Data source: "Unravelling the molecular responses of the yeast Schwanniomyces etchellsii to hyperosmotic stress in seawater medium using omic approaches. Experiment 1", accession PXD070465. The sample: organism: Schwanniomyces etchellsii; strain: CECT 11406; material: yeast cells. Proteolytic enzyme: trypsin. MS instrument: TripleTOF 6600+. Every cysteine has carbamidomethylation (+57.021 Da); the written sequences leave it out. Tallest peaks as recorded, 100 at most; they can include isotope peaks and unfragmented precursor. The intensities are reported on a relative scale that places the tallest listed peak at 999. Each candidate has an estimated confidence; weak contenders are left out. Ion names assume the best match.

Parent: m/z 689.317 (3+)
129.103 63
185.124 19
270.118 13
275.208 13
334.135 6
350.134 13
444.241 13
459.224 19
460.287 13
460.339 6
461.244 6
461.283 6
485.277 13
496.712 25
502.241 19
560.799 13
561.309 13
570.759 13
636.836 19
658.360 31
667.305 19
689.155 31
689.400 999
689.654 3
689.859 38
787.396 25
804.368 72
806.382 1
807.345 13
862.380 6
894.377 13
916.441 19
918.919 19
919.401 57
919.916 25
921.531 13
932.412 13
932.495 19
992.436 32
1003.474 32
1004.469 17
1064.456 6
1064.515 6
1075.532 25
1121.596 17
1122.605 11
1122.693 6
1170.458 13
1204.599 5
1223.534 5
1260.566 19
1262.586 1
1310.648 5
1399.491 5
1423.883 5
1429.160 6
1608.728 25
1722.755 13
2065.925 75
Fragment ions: y(2) +KK at 275.21 | y(5) +GYY at 658.36 | y(6) +E at 787.40 | y(7) +E at 916.44 | y(8) +S at 1003.47 | y(8)^2+ at 502.24 | y(11) +GEA at 1260.57 | y(14)^2+ +PSY at 804.37 | y(15) +D at 1722.76 | b(4) at 459.22 | b(9) at 992.44 | y(1)-H2O at 129.10 | internal YGE at 350.13 | y(8) 13C at 1004.47
Potential peptides:
#1 TKNDPSYGEASEEGYYKK, probability 99%
Modified residues: none | Monoisotopic mass: 2064.9276 Da | Intensity explained: 19% | Backbone bonds with an ion: 9 of 17 | Precursor neutral mass: 2064.929 Da